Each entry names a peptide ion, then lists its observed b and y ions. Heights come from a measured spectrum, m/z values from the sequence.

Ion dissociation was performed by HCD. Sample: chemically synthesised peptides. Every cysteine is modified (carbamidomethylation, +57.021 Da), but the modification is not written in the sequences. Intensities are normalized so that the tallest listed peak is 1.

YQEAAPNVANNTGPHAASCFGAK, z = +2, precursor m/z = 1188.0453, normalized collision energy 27
275.171(0.07) <y3>
292.129(0.21) <b2>
421.172(0.14) <b3>
492.209(0.21) <b4>
563.246(0.29) <b5>
669.302(0.14) <y6>
740.340(0.14) <y7>
811.377(0.07) <y8>
873.410(0.14) <b8>
906.926(1.00) <y18++>
942.445(0.21) <y19++>
977.963(0.14) <y20++>
1042.484(0.14) <y21++>
1045.488(0.07) <y10>
1102.510(0.14) <y11>
1203.557(0.07) <y12>
1431.643(0.14) <y14>
1502.681(0.21) <y15>
1812.845(0.43) <y18>

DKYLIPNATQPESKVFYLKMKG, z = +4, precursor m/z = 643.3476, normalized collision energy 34
204.134(0.45) <y2>
244.129(0.28) <b2>
247.144(0.05) <y6+++>
335.175(0.28) <y3>
407.193(0.22) <b3>
443.746(0.04) <y7++>
458.250(0.08) <b8++>
463.270(0.24) <y4>
476.264(0.21) <y12+++>
508.774(0.03) <b9++>
520.277(0.72) <b4>
557.328(0.05) <y9++>
576.354(0.16) <y5>
600.844(0.18) <y10++>
633.361(0.88) <b5>
646.677(0.26) <y17+++>
665.365(0.06) <y11++>
684.371(0.23) <y18+++>
713.892(1.00) <y12++>
739.417(0.24) <y6>
793.415(0.06) <b14++>
828.445(0.13) <y14++>
844.456(0.18) <b7>
863.963(0.06) <y15++>
886.486(0.35) <y7>
915.493(0.08) <b8>
916.483(0.04) <b16++>
920.985(0.09) <y16++>
969.511(0.09) <y17++>
985.554(0.15) <y8>
1200.681(0.08) <y10>
1426.776(0.10) <y12>

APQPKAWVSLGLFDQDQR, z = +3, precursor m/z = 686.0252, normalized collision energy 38
169.097(0.07) <b2>
175.119(0.20) <y1>
297.156(0.09) <b3>
303.178(1.00) <y2>
394.208(0.02) <b4>
404.683(0.01) <y6++>
418.204(0.08) <y3>
439.748(0.01) <b8++>
483.264(0.05) <b9++>
522.303(0.05) <b5>
546.263(0.52) <y4>
593.341(0.06) <b6>
661.290(0.50) <y5>
779.420(0.10) <b7>
808.358(0.66) <y6>
878.488(0.05) <b8>
921.442(0.13) <y7>
965.520(0.07) <b9>
978.464(0.58) <y8>
1091.548(0.07) <y9>
1135.626(0.09) <b11>
1178.580(0.13) <y10>
1248.710(0.01) <b12>
1277.648(0.02) <y11>

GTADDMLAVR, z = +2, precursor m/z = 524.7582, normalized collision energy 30
159.076(0.43) <b2>
175.119(0.22) <y1>
230.114(0.03) <b3>
274.187(0.16) <y2>
345.224(0.49) <y3>
458.309(0.57) <y4>
460.167(0.03) <b5>
496.247(0.03) <y9++>
589.349(0.49) <y5>
591.208(0.03) <b6>
704.376(0.64) <y6>
819.403(0.92) <y7>
890.440(1.00) <y8>

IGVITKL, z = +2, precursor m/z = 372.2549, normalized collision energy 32
132.102(0.12) <y1>
171.113(0.41) <b2>
260.197(1.00) <y2>
270.181(0.50) <b3>
287.202(0.01) <y5++>
361.245(0.97) <y3>
474.329(0.40) <y4>
484.313(0.01) <b5>
573.397(0.09) <y5>
612.408(0.08) <b6>
630.419(0.57) <y6>

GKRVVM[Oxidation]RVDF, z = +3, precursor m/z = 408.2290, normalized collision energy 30
166.086(0.89) <y1>
171.616(0.13) <b3++>
186.124(0.13) <b2>
221.150(0.11) <b4++>
270.684(0.23) <b5++>
281.113(0.26) <y2>
342.225(0.28) <b3>
422.253(0.57) <b7++>
441.293(0.25) <b4>
471.787(0.09) <b8++>
519.282(0.79) <y8++>
529.300(1.00) <b9++>
536.283(0.26) <y4>
540.362(0.08) <b5>
583.329(0.08) <y9++>
683.318(0.38) <y5>
782.387(0.08) <y6>

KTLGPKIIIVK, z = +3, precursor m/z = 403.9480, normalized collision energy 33
147.113(1.00) <y1>
230.150(0.04) <b2>
246.181(0.79) <y2>
343.234(0.04) <b3>
359.265(0.37) <y3>
369.747(0.07) <b7++>
400.255(0.14) <b4>
405.794(0.09) <y7++>
426.289(0.12) <b8++>
434.305(0.27) <y8++>
472.349(0.52) <y4>
482.831(0.04) <b9++>
490.847(0.14) <y9++>
497.308(0.18) <b5>
532.366(0.02) <b10++>
541.371(0.25) <y10++>
585.433(0.30) <y5>
625.403(0.29) <b6>
713.528(0.09) <y6>
738.487(0.16) <b7>
810.581(0.05) <y7>
851.571(0.21) <b8>
867.603(0.18) <y8>
964.655(0.07) <b9>

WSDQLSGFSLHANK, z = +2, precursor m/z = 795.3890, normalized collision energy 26
147.113(0.08) <y1>
261.156(0.19) <y2>
274.119(0.14) <b2>
332.193(0.24) <y3>
389.146(0.13) <b3>
469.252(0.29) <y4>
517.204(0.26) <b4>
537.291(0.08) <y10++>
582.336(0.13) <y5>
601.320(0.07) <y11++>
630.288(0.18) <b5>
658.833(0.44) <y12++>
669.368(0.23) <y6>
702.349(0.27) <y13++>
717.320(0.09) <b6>
816.436(0.11) <y7>
873.458(0.50) <y8>
960.490(1.00) <y9>
1073.574(0.36) <y10>
1201.632(0.11) <y11>
1258.585(0.12) <b11>
1316.659(0.22) <y12>
1329.622(0.13) <b12>
1403.691(0.14) <y13>

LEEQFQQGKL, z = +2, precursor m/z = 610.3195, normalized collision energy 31
132.102(0.04) <y1>
243.134(1.00) <b2>
260.197(0.13) <y2>
317.218(0.38) <y3>
372.177(0.20) <b3>
445.277(0.33) <y4>
500.235(0.11) <b4>
573.336(0.23) <y5>
647.304(0.04) <b5>
720.404(0.58) <y6>
848.462(0.26) <y7>
977.505(0.98) <y8>
1088.537(0.08) <b9>
1106.548(0.34) <y9>

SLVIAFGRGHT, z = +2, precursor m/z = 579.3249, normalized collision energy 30
120.066(0.08) <y1>
201.123(0.92) <b2>
257.124(0.02) <y2>
300.192(0.82) <b3>
314.146(0.01) <y3>
337.672(0.01) <y6++>
373.191(0.09) <y7++>
413.276(0.13) <b4>
429.733(0.26) <y8++>
479.267(0.32) <y9++>
484.313(0.07) <b5>
519.796(0.07) <b10++>
527.268(0.24) <y5>
535.809(0.04) <y10++>
631.381(0.02) <b6>
674.337(0.55) <y6>
745.374(1.00) <y7>
844.504(0.02) <b8>
858.458(0.76) <y8>
901.525(0.03) <b9>
957.526(0.24) <y9>

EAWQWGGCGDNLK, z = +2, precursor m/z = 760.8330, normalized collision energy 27
147.113(0.08) <y1>
201.087(0.05) <b2>
260.197(0.03) <y2>
374.240(0.07) <y3>
387.166(0.13) <b3>
489.267(0.01) <y4>
515.225(0.13) <b4>
546.288(0.09) <y5>
567.753(0.04) <y10++>
660.793(0.20) <y11++>
701.304(0.10) <b5>
706.319(0.05) <y6>
758.326(0.03) <b6>
763.340(0.20) <y7>
820.362(1.00) <y8>
1006.441(0.98) <y9>
1134.500(0.21) <y10>
1320.579(0.04) <y11>

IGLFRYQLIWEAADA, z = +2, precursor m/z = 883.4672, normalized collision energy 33
171.113(0.02) <b2>
205.082(0.24) <y2>
276.119(0.05) <y3>
284.197(0.03) <b3>
347.156(0.07) <y4>
439.748(0.06) <b7++>
476.199(0.04) <y5>
496.290(0.13) <b8++>
552.832(0.06) <b9++>
587.366(0.05) <b5>
645.872(0.20) <b10++>
662.278(0.05) <y6>
710.393(0.18) <b11++>
745.911(0.06) <b12++>
750.430(0.02) <b6>
781.430(0.01) <b13++>
878.488(0.20) <b7>
991.572(0.48) <b8>
1104.656(1.00) <b9>
1290.736(0.26) <b10>
1419.778(0.17) <b11>
1490.815(0.05) <b12>
1561.853(0.02) <b13>

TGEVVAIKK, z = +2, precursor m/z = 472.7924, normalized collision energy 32
147.113(0.30) <y1>
159.076(0.89) <b2>
275.208(0.51) <y2>
279.702(0.04) <y5++>
288.119(0.98) <b3>
329.237(0.04) <y6++>
387.187(0.30) <b4>
388.292(0.20) <y3>
393.758(0.08) <y7++>
422.269(0.28) <y8++>
459.329(0.60) <y4>
486.256(0.06) <b5>
557.293(0.09) <b6>
558.397(1.00) <y5>
657.466(0.78) <y6>
670.377(0.02) <b7>
786.508(0.41) <y7>
843.530(0.45) <y8>

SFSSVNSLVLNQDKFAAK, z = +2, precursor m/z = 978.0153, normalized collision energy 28
147.113(0.20) <y1>
218.150(0.20) <y2>
235.108(0.27) <b2>
289.187(0.20) <y3>
322.140(0.13) <b3>
409.172(0.07) <b4>
436.255(0.27) <y4>
508.240(0.07) <b5>
564.350(0.27) <y5>
679.377(0.13) <y6>
709.315(0.13) <b7>
724.399(0.13) <y13++>
773.933(0.13) <y14++>
807.436(0.13) <y7>
817.449(0.27) <y15++>
822.399(0.07) <b8>
860.965(0.47) <y16++>
921.468(0.73) <b9>
1034.563(1.00) <y9>
1133.631(0.80) <y10>
1246.715(0.33) <y11>
1333.747(0.47) <y12>
1447.790(0.80) <y13>
1546.859(0.07) <y14>